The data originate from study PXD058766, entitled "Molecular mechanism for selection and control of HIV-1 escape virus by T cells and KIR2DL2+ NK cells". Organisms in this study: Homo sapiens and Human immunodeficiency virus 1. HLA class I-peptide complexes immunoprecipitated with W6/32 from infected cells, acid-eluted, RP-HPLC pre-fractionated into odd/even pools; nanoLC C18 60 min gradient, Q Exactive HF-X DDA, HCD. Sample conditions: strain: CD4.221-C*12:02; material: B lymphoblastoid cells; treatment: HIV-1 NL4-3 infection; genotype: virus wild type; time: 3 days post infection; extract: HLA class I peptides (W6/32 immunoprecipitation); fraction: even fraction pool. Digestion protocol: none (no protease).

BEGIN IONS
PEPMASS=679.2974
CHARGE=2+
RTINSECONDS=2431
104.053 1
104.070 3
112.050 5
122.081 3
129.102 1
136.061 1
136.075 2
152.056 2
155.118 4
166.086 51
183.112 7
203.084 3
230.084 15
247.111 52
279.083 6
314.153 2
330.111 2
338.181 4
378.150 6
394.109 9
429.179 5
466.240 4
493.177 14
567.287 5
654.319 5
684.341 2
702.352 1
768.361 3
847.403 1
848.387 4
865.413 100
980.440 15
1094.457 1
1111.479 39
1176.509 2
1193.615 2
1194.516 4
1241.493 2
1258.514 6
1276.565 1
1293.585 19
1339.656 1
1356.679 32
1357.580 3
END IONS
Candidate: VM[Oxidation]MDPNSTQRY
Confidence: confident, 99%
Modified residues: oxidation on M2; Molecular formula: C55H88N16O20S2; Precursor mass error: +0.0 ppm; Share of listed intensity explained: 68%; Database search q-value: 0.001; Protein match: Exportin-5 (XPO5, Q9HAV4); Order not shown by the fragments: none
Peak assignments: [(104.053, "imm. M"), (136.075, "imm. Y"), (183.112, "b2-64"), (247.111, "b2"), (279.083, "int(M[Oxidation]M)"), (314.153, "b3-64"), (338.181, "y2"), (378.150, "b3"), (394.109, "int(M[Oxidation]MD)"), (429.179, "b4-64"), (466.240, "y3"), (493.177, "b4"), (567.287, "y4"), (654.319, "y5"), (684.341, "int(PNSTQR)"), (768.361, "y6"), (847.403, "y7-18"), (848.387, "y7-17"), (865.413, "y7"), (980.440, "y8"), (1094.457, "y9-17"), (1111.479, "y9"), (1176.509, "b10"), (1194.516, "y10-64"), (1241.493, "y10-17"), (1258.514, "y10"), (1357.580, "p")]